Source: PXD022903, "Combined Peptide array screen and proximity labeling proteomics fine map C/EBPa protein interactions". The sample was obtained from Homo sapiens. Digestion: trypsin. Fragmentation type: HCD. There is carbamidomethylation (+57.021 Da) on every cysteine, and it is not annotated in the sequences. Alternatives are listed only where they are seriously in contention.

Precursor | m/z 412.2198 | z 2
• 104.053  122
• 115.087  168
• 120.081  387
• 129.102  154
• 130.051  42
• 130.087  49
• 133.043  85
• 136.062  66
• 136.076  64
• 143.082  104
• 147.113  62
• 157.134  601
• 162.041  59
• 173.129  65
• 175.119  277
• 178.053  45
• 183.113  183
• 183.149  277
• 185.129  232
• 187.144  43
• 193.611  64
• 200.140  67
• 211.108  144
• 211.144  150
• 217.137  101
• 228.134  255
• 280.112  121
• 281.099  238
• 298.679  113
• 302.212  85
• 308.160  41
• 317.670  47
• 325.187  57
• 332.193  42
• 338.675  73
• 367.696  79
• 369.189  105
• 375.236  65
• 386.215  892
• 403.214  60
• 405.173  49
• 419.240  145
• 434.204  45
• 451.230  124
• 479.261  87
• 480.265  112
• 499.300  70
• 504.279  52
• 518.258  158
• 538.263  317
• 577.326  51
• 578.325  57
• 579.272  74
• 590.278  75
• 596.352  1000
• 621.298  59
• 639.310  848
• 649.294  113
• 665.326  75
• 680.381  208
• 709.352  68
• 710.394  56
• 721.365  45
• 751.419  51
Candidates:
  ALTSFER	0.95
Mods: none
Molecular formula: C36H58N10O12
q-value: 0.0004
Taxon: Homo sapiens
Stretches of unproven order: A1-L2, F5-E6
Identified fragments: 175.119 [y1+]; 451.230 [y3+]; 538.263 [y4+]; 639.310 [y5+]; 185.129 [b2+]; 434.204 [y3-NH3+]; 621.298 [y5-H2O+]; 367.696 [y6-H2O++]; 157.134 [a2+]; 403.214 [precursor-H2O++]; 120.081 [Imm-F]
Looks chimeric with: INPLPGGR (2+, m/z 412.24): 228.134 [b2+]; 325.187 [b3+]; 386.215 [y4+]; 499.300 [y5+]; 596.352 [y6+]; 710.394 [y7+]